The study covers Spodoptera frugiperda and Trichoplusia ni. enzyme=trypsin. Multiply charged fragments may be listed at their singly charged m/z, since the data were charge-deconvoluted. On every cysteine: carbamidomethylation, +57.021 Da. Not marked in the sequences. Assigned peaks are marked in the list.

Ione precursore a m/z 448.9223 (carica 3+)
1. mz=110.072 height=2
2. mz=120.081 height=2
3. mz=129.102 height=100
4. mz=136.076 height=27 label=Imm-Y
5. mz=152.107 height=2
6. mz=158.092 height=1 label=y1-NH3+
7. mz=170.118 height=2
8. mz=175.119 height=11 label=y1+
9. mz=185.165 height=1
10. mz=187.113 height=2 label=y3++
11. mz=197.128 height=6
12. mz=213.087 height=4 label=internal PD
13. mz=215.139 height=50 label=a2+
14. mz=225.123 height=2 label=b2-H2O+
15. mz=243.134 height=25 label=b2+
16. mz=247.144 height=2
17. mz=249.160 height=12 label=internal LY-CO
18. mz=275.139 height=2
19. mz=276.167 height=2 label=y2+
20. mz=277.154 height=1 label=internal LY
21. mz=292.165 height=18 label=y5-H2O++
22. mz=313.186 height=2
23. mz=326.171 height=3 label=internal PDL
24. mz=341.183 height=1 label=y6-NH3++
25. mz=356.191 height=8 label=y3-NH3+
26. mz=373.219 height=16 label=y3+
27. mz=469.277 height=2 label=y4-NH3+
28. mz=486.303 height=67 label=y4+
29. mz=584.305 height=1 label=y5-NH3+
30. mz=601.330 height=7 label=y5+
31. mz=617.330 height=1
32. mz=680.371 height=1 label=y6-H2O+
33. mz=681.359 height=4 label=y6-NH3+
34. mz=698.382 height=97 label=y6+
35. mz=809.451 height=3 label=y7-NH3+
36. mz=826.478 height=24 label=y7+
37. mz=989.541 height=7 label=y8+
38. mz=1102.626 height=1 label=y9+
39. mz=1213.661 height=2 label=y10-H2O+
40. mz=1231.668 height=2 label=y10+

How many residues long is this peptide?
It has 11 residues.

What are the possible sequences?
LELYKPDLPTR, probability 99%